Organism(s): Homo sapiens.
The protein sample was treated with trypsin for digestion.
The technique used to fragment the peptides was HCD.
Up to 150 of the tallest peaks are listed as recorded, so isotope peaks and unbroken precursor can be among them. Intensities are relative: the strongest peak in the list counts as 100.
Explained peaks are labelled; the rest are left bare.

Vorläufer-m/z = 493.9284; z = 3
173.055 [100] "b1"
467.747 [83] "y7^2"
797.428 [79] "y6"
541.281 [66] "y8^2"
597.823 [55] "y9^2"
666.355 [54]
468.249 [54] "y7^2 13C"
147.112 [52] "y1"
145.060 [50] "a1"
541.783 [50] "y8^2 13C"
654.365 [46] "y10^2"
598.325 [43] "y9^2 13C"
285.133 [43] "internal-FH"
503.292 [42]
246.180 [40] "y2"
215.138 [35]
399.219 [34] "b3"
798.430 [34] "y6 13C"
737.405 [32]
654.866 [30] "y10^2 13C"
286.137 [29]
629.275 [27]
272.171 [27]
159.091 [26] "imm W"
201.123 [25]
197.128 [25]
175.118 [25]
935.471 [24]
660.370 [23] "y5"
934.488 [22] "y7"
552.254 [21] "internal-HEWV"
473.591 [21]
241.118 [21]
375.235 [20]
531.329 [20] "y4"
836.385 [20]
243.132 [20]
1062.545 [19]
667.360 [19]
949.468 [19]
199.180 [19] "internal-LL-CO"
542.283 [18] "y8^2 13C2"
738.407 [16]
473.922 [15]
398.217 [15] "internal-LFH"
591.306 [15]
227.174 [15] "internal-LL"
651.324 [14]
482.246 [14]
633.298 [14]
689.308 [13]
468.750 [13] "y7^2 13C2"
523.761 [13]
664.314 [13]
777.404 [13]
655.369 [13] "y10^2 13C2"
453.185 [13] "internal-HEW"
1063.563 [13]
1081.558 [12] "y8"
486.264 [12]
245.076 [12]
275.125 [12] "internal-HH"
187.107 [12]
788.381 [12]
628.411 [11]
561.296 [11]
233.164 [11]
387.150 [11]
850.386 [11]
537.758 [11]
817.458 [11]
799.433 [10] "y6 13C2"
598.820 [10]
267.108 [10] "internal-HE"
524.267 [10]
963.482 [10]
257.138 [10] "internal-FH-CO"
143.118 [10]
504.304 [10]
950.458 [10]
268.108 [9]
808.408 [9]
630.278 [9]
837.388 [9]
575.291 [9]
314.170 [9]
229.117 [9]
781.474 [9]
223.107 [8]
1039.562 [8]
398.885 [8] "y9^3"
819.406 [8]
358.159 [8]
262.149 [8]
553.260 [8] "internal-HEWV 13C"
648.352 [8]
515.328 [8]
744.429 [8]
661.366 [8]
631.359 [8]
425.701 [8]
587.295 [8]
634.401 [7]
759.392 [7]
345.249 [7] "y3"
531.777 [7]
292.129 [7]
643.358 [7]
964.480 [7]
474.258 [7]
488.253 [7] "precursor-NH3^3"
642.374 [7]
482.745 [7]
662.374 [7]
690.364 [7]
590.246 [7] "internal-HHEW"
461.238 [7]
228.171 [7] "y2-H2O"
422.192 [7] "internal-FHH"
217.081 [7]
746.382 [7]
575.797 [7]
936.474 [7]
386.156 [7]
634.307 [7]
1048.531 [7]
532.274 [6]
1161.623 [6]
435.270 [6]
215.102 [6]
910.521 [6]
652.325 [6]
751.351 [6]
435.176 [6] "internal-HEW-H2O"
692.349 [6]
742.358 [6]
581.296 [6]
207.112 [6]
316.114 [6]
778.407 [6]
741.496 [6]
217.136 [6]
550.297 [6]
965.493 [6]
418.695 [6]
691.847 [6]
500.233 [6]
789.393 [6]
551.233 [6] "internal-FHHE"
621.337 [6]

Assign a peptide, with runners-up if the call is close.
[Carbamyl]-ELLFHHEWVVK (confidence 0.99)
Probably co-isolated: VDVEEEFFALRK (3+, m/z 494.59): b2 = 215.102 | b3 = 314.170 | y5 = 634.401 | y6 = 781.474 | y8 = 1039.562